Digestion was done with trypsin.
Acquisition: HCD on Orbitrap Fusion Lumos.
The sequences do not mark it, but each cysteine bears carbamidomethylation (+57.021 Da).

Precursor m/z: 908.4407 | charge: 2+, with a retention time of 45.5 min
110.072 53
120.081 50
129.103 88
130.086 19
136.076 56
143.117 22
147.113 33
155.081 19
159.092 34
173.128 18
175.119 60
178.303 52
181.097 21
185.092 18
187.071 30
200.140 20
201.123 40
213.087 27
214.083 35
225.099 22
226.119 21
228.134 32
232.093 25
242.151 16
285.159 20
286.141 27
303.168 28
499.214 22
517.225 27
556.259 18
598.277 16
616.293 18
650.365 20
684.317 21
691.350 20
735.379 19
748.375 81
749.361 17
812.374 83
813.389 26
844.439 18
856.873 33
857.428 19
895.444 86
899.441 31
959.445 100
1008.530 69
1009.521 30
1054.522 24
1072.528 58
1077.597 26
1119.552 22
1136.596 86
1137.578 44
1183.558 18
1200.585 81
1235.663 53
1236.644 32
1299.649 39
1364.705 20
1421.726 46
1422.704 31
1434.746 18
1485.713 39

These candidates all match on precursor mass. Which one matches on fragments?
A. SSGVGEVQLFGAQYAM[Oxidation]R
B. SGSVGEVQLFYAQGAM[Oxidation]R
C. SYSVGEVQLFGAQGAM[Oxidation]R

Final answer: A, SSGVGEVQLFGAQYAM[Oxidation]R.

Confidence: 99%
Matched peaks: 120.081 is Imm-F | 136.076 is Imm-Y | 175.119 is y1 | 214.083 is b3-H2O | 232.093 is b3 | 286.141 is internal VGE | 499.214 is b6-H2O | 517.225 is b6 | 556.259 is y4 | 598.277 is b7-H2O | 616.293 is b7 | 684.317 is y5 | 691.350 is y6-CH4SO | 748.375 is y7-CH4SO | 812.374 is y7 | 857.428 is b9 | 895.444 is y8-CH4SO | 899.441 is parent-H2O++ | 959.445 is y8 | 1008.530 is y9-CH4SO | 1072.528 is y9 | 1183.558 is y10-NH3 | 1200.585 is y10 | 1235.663 is y11-CH4SO | 1299.649 is y11 | 1364.705 is y12-CH4SO | 1421.726 is y13-CH4SO | 1485.713 is y13